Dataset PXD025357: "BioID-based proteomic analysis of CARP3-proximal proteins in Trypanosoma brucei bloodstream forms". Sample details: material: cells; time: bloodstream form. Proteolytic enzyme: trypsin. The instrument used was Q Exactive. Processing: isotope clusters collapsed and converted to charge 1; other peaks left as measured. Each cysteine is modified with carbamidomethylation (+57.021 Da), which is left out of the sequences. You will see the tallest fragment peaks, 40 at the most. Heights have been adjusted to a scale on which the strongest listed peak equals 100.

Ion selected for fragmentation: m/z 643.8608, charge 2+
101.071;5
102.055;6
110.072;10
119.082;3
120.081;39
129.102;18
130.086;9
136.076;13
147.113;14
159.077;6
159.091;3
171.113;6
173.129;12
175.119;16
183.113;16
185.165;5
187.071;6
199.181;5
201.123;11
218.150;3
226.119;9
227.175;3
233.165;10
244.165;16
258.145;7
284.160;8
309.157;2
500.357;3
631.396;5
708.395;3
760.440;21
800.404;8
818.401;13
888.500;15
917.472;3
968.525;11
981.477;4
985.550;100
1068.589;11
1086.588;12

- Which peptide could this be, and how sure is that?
  VTTPQEMVLIR
Certainty: 0.99

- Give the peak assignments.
  - 175.12: y1
- 500.36: y4
- 631.40: y5
- 760.44: y6
- 888.50: y7
- 985.55: y8
- 201.12: b2
- 968.53: y8-NH3
- 1068.59: y9-H2O
- 183.11: b2-H2O
- 284.16: b3-H2O
- 173.13: a2
- 199.18: internal LI-CO
- 226.12: internal PQ
- 227.18: internal LI
- 101.07: Imm-Q
- 102.06: Imm-E

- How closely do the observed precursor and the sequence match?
  By calculation the m/z is 643.8605, which means an error of +0.5 ppm.

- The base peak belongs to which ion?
  m/z 985.550 is identified as y8, representing the last 8 residues (PQEMVLIR), charge 1+.